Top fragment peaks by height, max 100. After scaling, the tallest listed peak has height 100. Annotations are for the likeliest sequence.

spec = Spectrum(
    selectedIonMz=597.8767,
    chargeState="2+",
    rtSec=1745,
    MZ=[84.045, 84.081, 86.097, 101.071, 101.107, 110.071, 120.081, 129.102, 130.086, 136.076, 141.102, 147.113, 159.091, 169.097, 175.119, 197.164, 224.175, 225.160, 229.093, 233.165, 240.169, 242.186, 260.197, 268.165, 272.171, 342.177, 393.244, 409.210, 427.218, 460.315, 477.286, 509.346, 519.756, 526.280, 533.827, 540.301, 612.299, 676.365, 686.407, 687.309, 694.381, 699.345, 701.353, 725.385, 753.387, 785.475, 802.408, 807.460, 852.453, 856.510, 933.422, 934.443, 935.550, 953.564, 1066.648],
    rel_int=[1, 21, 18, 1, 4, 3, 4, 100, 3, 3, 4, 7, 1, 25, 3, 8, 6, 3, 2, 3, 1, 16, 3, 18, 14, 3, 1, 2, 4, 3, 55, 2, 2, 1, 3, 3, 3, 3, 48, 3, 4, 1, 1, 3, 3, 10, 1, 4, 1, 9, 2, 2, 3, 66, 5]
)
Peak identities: 84.045 is imm. E-H2O, 84.081 is imm. K-NH3, 86.097 is imm. L/I, 101.107 is a1, 129.102 is y1-H2O, 130.086 is y1-NH3, 141.102 is internal-PA-CO, 147.113 is y1, 169.097 is internal-PA, 224.175 is b2-H2O, 225.160 is b2-NH3, 242.186 is b2, 260.197 is y2, 268.165 is internal-PAV, 393.244 is y7++, 427.218 is internal-VPET, 460.315 is y4, 477.286 is y9++, 509.346 is b5, 533.827 is y10++, 540.301 is internal-PETVL, 686.407 is y6, 785.475 is y7, 856.510 is y8, 935.550 is b9, 953.564 is y9, 1066.648 is y10
Shortlist: {"KLPAVPETVLK": 0.99}
Modifications: none
Formula: C56H99N13O15
Theoretical neutral mass: 1193.7384 Da
Precursor error: +0.4 ppm
Intensity explained: 84%
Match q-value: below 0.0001
Order taken from the database: P6-E7, T8-V9

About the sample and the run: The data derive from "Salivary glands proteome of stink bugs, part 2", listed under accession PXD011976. The biological material was derived from Nezara viridula. Sample details: material: salivary glands; sex and stage: mature female; extract: soluble protein extract, trypsin digest. The sample was digested using trypsin. The data come from Q Exactive Plus.